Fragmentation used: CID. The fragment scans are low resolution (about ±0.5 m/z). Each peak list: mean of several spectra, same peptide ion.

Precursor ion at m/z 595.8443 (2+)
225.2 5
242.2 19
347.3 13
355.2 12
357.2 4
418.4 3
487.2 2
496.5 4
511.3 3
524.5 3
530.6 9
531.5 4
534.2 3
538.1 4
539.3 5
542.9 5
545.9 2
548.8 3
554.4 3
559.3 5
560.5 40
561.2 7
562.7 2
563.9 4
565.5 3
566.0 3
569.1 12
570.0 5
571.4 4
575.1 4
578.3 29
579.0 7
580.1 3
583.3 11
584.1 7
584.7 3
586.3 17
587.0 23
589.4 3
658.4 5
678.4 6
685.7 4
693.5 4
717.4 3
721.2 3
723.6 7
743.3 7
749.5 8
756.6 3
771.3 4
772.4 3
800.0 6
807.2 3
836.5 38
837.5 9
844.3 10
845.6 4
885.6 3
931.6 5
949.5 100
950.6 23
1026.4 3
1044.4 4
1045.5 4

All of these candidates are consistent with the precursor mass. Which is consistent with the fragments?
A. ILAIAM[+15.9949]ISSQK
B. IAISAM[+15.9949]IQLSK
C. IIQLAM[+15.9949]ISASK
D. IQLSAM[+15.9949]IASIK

D.

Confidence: secure
Explained peaks:
ion	m/z
b(2)-NH3	225.2
b(2)	242.2
y(3)	347.3
b(3)	355.2
y(4)	418.4
y(10)-H2O^2	530.6
y(10)^2	539.3
p-H2O^2	587.0
y(6)	678.4
y(7)	749.5
y(8)	836.5
y(8) iso1	837.5
y(9)	949.5
y(9) iso1	950.6